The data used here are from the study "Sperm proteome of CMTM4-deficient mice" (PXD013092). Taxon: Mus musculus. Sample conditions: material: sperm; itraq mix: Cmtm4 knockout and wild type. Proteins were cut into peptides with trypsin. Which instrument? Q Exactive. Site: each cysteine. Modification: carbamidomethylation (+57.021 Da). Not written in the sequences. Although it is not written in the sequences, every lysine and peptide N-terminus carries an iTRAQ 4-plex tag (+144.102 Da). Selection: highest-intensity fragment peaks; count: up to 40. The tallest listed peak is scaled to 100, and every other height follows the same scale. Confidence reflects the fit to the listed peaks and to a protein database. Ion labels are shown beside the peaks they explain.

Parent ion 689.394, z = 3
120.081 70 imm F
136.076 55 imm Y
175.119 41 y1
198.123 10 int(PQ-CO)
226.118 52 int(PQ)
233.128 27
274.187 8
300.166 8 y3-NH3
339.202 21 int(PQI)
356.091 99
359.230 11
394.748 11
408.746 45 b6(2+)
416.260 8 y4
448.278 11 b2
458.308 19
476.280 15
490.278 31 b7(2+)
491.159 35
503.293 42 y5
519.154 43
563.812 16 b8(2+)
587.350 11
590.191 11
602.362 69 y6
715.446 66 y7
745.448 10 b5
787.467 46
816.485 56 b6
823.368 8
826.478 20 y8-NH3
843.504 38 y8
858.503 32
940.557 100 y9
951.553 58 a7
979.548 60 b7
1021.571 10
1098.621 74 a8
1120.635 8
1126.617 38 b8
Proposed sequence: FRPSIAYFPQIVSVAAR
Est. probability: 0.99
Theoretical neutral mass: 2065.1595 Da | Intensity explained: 72% | Backbone bonds with an ion: 11 of 16 | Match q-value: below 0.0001 | Source protein: Isochorismatase domain-containing protein 2A (Isoc2a, P85094) | Location: 27-43